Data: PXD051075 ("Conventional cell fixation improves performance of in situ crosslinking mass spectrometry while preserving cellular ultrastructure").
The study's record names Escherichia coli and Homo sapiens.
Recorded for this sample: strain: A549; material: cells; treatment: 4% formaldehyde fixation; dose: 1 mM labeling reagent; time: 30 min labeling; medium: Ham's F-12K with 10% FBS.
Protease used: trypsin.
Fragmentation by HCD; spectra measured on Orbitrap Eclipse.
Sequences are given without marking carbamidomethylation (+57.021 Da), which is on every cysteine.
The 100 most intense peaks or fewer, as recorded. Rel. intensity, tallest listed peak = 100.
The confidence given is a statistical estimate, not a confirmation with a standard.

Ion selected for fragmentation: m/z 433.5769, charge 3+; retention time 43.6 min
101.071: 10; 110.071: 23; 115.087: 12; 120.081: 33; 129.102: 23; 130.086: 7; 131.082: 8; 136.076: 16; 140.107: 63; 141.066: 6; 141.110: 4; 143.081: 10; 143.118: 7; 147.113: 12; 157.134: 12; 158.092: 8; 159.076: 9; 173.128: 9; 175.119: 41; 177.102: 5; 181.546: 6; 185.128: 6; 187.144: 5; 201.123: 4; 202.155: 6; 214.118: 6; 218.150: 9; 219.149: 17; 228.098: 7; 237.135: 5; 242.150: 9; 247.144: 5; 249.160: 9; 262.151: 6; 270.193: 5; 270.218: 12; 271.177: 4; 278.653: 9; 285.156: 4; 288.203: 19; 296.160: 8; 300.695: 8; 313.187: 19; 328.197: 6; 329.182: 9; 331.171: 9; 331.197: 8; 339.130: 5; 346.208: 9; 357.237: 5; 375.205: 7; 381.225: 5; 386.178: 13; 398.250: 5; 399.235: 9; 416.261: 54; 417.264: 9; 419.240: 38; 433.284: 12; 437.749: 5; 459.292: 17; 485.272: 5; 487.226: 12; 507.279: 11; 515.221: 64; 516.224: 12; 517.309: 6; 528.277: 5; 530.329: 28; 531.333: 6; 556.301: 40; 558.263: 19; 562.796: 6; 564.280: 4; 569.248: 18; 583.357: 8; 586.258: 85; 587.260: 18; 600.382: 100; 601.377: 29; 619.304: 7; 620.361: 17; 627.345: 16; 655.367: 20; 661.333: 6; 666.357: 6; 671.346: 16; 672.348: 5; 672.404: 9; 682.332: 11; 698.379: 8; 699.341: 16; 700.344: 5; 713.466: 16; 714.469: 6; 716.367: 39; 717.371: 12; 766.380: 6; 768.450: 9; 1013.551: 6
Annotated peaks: 175.119 = y1; 288.203 = y2; 416.261 = y3; 600.382 = y4; 300.695 = y4(2+); 713.466 = y5; 357.237 = y5(2+); 386.178 = b3; 515.221 = b4; 586.258 = b5; 699.341 = b6; 158.092 = y1-NH3; 270.193 = y2-H2O; 271.177 = y2-NH3; 398.250 = y3-H2O; 399.235 = y3-NH3; 583.357 = y4-NH3; 487.226 = a4; 558.263 = a5; 671.346 = a6; 101.071 = immonium Q; 417.264 = y3 13C; 516.224 = b4 13C; 587.260 = b5 13C; 672.348 = a6 13C; 700.344 = b6 13C; 714.469 = y5 13C
Top candidate: NRDEAIK[Propionyl]QLR
Certainty: strong, 90%
Modified residues: propionylation on K7 | Chemical formula: C54H95N19O18 | Precursor mass error: -1.1 ppm | Backbone bonds with an ion: 7 of 9 | Source protein: Myosin-9 (MYH9, P35579) | Protein positions: 1632-1641 | Neutral mass: 1297.709 Da | Order taken from the database: N1-D3